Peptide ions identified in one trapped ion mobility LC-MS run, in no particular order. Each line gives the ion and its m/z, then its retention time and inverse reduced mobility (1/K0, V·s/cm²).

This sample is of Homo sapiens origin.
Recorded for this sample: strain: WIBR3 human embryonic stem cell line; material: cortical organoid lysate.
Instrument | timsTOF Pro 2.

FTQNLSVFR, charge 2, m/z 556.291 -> 1/K0 0.841, RT 35.9 min
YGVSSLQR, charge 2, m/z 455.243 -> 1/K0 0.769, RT 19.6 min
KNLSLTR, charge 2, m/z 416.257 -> 1/K0 0.754, RT 7.0 min
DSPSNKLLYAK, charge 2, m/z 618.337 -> 1/K0 0.911, RT 21.8 min
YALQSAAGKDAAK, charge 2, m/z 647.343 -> 1/K0 0.967, RT 11.5 min
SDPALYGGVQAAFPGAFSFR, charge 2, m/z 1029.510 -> 1/K0 1.142, RT 77.1 min
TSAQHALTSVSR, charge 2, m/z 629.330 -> 1/K0 0.894, RT 11.1 min
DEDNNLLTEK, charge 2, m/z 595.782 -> 1/K0 0.876, RT 26.5 min
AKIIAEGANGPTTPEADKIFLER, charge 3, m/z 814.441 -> 1/K0 0.945, RT 49.5 min
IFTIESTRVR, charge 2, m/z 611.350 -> 1/K0 0.921, RT 31.7 min
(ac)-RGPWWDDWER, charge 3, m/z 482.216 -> 1/K0 0.787, RT 18.5 min
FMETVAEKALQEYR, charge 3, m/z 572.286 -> 1/K0 0.835, RT 53.9 min
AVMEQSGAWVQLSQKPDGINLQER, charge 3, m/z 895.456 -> 1/K0 0.999, RT 57.2 min
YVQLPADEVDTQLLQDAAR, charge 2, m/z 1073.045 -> 1/K0 1.170, RT 67.5 min
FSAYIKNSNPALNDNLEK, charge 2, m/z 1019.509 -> 1/K0 1.170, RT 41.1 min
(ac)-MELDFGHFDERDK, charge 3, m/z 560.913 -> 1/K0 0.788, RT 58.4 min
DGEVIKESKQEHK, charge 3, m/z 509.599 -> 1/K0 0.742, RT 2.9 min
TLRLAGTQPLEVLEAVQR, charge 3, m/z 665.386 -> 1/K0 0.929, RT 66.7 min
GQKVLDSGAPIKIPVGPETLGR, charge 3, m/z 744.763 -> 1/K0 0.910, RT 54.6 min
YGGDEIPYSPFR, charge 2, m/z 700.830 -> 1/K0 0.935, RT 54.8 min
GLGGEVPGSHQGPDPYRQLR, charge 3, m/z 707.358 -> 1/K0 0.874, RT 35.8 min
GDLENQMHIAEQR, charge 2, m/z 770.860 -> 1/K0 0.994, RT 28.8 min
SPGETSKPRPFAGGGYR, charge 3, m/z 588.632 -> 1/K0 0.810, RT 14.9 min
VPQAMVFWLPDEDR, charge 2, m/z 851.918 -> 1/K0 1.024, RT 73.7 min
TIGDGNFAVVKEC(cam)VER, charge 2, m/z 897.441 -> 1/K0 1.080, RT 43.4 min
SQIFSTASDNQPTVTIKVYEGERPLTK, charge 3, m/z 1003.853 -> 1/K0 1.102, RT 52.8 min
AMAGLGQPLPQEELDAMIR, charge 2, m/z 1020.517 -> 1/K0 1.133, RT 71.4 min
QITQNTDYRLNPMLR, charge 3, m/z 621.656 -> 1/K0 0.856, RT 42.5 min
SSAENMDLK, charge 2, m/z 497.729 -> 1/K0 0.801, RT 12.6 min
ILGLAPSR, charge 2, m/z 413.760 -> 1/K0 0.751, RT 32.7 min
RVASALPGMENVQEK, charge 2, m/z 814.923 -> 1/K0 1.009, RT 30.7 min
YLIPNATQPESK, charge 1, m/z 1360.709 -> 1/K0 1.541, RT 34.9 min
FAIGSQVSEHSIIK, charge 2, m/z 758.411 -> 1/K0 1.029, RT 43.0 min
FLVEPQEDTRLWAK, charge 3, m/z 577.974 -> 1/K0 0.827, RT 53.2 min
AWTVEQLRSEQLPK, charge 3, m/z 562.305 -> 1/K0 0.824, RT 46.9 min
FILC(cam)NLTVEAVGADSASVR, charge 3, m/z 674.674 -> 1/K0 0.875, RT 69.9 min
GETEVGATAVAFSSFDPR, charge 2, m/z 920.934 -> 1/K0 1.074, RT 59.8 min
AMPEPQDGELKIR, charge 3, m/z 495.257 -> 1/K0 0.772, RT 34.3 min
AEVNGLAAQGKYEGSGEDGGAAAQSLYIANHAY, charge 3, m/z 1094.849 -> 1/K0 1.027, RT 53.5 min
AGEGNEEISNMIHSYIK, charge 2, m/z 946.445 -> 1/K0 1.152, RT 57.6 min
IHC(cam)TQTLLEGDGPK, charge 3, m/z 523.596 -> 1/K0 0.756, RT 25.5 min
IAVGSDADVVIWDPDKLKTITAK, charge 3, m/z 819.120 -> 1/K0 0.996, RT 64.4 min
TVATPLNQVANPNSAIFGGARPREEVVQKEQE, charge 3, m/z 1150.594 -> 1/K0 1.068, RT 53.6 min
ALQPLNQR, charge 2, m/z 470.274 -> 1/K0 0.794, RT 15.2 min
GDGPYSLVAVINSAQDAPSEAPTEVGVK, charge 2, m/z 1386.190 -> 1/K0 1.307, RT 73.2 min
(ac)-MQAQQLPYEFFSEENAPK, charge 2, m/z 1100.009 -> 1/K0 1.175, RT 81.5 min
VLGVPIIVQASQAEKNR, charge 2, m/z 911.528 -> 1/K0 1.184, RT 52.7 min
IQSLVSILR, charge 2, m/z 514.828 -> 1/K0 0.829, RT 56.7 min
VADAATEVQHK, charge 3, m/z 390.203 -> 1/K0 0.710, RT 7.0 min
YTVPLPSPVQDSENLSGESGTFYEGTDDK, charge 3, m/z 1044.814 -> 1/K0 1.014, RT 67.0 min
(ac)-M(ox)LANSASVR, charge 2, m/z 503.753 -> 1/K0 0.842, RT 26.4 min
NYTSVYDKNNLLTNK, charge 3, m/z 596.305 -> 1/K0 0.831, RT 35.4 min
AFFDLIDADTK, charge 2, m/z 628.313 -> 1/K0 0.897, RT 66.9 min
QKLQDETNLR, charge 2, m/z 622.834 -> 1/K0 0.887, RT 12.4 min
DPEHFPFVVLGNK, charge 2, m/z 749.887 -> 1/K0 0.974, RT 61.2 min
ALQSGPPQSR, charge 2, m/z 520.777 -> 1/K0 0.815, RT 8.3 min
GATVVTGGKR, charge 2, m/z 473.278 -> 1/K0 0.807, RT 3.5 min
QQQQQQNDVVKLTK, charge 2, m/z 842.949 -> 1/K0 1.064, RT 15.0 min
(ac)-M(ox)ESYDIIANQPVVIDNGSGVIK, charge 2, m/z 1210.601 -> 1/K0 1.260, RT 74.4 min
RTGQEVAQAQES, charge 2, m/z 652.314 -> 1/K0 0.880, RT 7.0 min
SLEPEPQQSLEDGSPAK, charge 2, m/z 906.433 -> 1/K0 1.060, RT 35.1 min
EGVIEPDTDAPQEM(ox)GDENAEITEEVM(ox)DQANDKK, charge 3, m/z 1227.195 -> 1/K0 1.068, RT 61.5 min
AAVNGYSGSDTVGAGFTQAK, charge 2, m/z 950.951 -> 1/K0 1.062, RT 37.9 min
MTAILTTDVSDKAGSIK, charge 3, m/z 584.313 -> 1/K0 0.811, RT 43.4 min